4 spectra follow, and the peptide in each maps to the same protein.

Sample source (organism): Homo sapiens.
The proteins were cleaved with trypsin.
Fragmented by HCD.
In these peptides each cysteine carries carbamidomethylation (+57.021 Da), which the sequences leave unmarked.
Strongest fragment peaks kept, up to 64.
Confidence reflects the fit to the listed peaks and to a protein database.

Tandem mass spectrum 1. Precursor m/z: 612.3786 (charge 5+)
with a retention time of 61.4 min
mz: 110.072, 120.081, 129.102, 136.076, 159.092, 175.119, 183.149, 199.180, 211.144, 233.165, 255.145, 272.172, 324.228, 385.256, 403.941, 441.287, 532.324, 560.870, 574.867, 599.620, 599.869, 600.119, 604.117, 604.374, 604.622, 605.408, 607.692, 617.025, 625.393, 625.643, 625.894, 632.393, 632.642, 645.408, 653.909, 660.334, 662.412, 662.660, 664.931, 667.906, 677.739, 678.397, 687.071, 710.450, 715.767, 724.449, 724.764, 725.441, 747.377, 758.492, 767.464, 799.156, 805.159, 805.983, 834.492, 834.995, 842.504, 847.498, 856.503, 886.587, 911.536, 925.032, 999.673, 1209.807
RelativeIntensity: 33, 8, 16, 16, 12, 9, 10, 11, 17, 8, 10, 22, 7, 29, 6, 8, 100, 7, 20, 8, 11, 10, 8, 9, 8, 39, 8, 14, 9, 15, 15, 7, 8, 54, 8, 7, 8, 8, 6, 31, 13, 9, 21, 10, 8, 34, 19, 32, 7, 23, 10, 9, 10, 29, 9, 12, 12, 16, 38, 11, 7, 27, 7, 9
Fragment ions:
m/z 175.12: y(1)
m/z 272.17: y(2)
m/z 385.26: y(3)
m/z 532.32: y(4)
m/z 645.41: y(5)
m/z 758.49: y(6)
m/z 886.59: y(7)
m/z 999.67: y(8)
m/z 1209.81: y(10)
m/z 605.41: y(10)++
m/z 403.94: y(10)+++
m/z 441.29: b(8)++
m/z 574.87: b(11)++
m/z 667.91: b(12)++
m/z 724.45: b(13)++
m/z 805.98: b(14)++
m/z 856.50: b(15)++
m/z 925.03: b(16)++
m/z 617.03: b(16)+++
m/z 687.07: b(18)+++
m/z 724.76: b(19)+++
m/z 767.46: b(20)+++
m/z 805.16: b(21)+++
m/z 255.15: y(2)-NH3
m/z 120.08: b(2)-NH3++
m/z 847.50: b(15)-H2O++
m/z 183.15: int PL-CO
m/z 211.14: int PL
m/z 324.23: int PLI
m/z 110.07: imm. H
m/z 136.08: imm. Y
m/z 159.09: imm. W
Proposed sequence: VRVLSVARPGLWLYTHPLIKLLFLPR - 99%

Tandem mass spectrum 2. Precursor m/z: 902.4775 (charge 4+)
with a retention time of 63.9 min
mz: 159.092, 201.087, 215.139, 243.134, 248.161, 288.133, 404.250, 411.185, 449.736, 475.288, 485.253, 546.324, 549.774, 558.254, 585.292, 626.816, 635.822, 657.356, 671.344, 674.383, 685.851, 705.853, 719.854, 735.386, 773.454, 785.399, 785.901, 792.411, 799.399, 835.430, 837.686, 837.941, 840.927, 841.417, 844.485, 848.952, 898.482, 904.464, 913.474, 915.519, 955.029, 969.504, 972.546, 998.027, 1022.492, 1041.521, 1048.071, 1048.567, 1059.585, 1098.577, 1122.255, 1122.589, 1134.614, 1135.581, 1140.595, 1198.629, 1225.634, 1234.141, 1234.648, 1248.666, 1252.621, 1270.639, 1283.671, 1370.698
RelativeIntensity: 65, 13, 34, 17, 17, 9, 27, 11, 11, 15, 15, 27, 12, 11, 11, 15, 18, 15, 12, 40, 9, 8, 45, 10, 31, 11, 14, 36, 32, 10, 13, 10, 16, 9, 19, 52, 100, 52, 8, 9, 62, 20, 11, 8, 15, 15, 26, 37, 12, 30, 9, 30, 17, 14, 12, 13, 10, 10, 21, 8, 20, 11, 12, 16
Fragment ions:
m/z 248.16: y(2)
m/z 404.25: y(4)
m/z 475.29: y(5)
m/z 546.32: y(6)
m/z 674.38: y(7)
m/z 773.45: y(8)
m/z 844.49: y(9)
m/z 915.52: y(10)
m/z 972.55: y(11)
m/z 1059.59: y(12)
m/z 1283.67: y(14)
m/z 1370.70: y(15)
m/z 685.85: y(15)++
m/z 735.39: y(16)++
m/z 792.41: y(17)++
m/z 848.95: y(18)++
m/z 898.48: y(19)++
m/z 955.03: y(20)++
m/z 1048.07: y(21)++
m/z 1098.58: y(22)++
m/z 1198.63: y(24)++
m/z 1234.14: y(25)++
m/z 1122.26: y(33)+++
m/z 243.13: b(2)
m/z 913.47: b(8)
m/z 1041.52: b(9)
m/z 1140.60: b(10)
m/z 657.36: y(7)-NH3
m/z 1225.63: y(25)-NH3++
m/z 1122.59: b(10)-H2O
m/z 215.14: a(2)
m/z 201.09: int AE
m/z 288.13: int TW
m/z 411.19: int PPSE
m/z 558.25: int PPSEF
m/z 671.34: int PPSEFL
m/z 159.09: imm. W
m/z 1048.57: y(21)++ isotope
m/z 1234.65: y(25)++ isotope
Proposed sequence: ELPPSEFLQVAEATWLVLNVSSHSGAAVQAAGVTK - 99%

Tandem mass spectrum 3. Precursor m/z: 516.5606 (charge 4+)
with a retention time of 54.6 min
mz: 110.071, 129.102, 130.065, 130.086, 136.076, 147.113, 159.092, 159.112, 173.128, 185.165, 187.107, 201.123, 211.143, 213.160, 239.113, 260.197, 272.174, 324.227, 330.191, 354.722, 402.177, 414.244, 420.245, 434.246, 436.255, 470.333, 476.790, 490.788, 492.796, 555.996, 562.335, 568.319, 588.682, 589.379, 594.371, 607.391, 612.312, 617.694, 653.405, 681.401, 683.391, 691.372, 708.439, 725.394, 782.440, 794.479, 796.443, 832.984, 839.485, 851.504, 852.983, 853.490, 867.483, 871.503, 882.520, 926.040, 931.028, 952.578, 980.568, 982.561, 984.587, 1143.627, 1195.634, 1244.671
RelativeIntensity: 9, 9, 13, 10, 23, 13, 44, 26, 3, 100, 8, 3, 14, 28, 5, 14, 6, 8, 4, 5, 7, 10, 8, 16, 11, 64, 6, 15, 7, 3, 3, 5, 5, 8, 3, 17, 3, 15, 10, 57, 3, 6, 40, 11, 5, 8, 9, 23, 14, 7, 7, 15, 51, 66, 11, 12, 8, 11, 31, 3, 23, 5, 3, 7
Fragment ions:
m/z 147.11: y(1)
m/z 260.20: y(2)
m/z 470.33: y(4)
m/z 607.39: y(5)
m/z 708.44: y(6)
m/z 354.72: y(6)++
m/z 871.50: y(7)
m/z 436.26: y(7)++
m/z 984.59: y(8)
m/z 492.80: y(8)++
m/z 832.98: y(14)++
m/z 882.52: y(15)++
m/z 588.68: y(15)+++
m/z 926.04: y(16)++
m/z 617.69: y(16)+++
m/z 213.16: b(2)
m/z 129.10: y(1)-H2O
m/z 130.09: y(1)-NH3
m/z 853.49: y(7)-H2O
m/z 185.17: a(2)
m/z 159.11: int SV-CO
m/z 173.13: int LS-CO
m/z 187.11: int SV
m/z 201.12: int LS
m/z 211.14: int PL
m/z 239.11: int TH
m/z 324.23: int PLI
m/z 402.18: int YTH
m/z 414.24: int SVAR
m/z 110.07: imm. H
m/z 136.08: imm. Y
m/z 159.09: imm. W
Proposed sequence: VLSVARPGLWLYTHPLIK - 99%

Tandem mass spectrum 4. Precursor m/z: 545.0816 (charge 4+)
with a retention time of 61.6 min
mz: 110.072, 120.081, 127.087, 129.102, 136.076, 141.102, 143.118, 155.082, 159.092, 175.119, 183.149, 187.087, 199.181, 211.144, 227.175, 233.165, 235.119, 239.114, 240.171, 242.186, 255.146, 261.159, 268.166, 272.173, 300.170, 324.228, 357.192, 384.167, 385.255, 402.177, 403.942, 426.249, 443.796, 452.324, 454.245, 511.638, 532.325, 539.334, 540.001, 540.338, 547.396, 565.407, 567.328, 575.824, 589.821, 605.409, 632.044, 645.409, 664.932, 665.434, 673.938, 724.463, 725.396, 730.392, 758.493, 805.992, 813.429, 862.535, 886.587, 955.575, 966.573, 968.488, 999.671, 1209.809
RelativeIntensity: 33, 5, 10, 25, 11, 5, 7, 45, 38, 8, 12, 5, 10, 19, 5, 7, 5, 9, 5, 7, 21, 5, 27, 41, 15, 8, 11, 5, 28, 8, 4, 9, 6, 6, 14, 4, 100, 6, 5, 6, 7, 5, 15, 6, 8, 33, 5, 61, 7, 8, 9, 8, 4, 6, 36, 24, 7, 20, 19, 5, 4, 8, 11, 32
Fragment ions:
m/z 175.12: y(1)
m/z 272.17: y(2)
m/z 385.26: y(3)
m/z 532.33: y(4)
m/z 645.41: y(5)
m/z 758.49: y(6)
m/z 886.59: y(7)
m/z 443.80: y(7)++
m/z 999.67: y(8)
m/z 1209.81: y(10)
m/z 605.41: y(10)++
m/z 403.94: y(10)+++
m/z 673.94: y(11)++
m/z 724.46: y(12)++
m/z 805.99: y(13)++
m/z 862.54: y(14)++
m/z 955.58: y(15)++
m/z 155.08: b(2)
m/z 268.17: b(3)
m/z 454.25: b(4)
m/z 567.33: b(5)
m/z 730.39: b(6)
m/z 589.82: b(10)++
m/z 511.64: b(13)+++
m/z 255.15: y(2)-NH3
m/z 813.43: b(7)-H2O
m/z 127.09: a(2)
m/z 240.17: a(3)
m/z 426.25: a(4)
m/z 539.33: a(5)
m/z 183.15: int PL-CO
m/z 199.18: int LI-CO
m/z 211.14: int PL
m/z 227.18: int LI
m/z 233.17: int LF-CO
m/z 235.12: int HP
m/z 239.11: int TH
m/z 242.19: int IK
m/z 261.16: int LF
m/z 300.17: int LW
m/z 324.23: int PLI
m/z 357.19: int GLW
m/z 384.17: int YTH-H2O
m/z 402.18: int YTH
m/z 452.32: int PLIK
m/z 565.41: int PLIKL
m/z 110.07: imm. H
m/z 120.08: imm. F
m/z 136.08: imm. Y
m/z 159.09: imm. W
Proposed sequence: PGLWLYTHPLIKLLFLPR - 99%

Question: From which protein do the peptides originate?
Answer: Cytosolic arginine sensor for mTORC1 subunit 1 (CASTOR1, Q8WTX7).

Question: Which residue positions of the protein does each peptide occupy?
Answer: VRVLSVARPGLWLYTHPLIKLLFLPR (10-35), VLSVARPGLWLYTHPLIK (12-29), PGLWLYTHPLIKLLFLPR (18-35), ELPPSEFLQVAEATWLVLNVSSHSGAAVQAAGVTK (62-96).

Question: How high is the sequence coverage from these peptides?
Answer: 61 out of 329 residues (19%).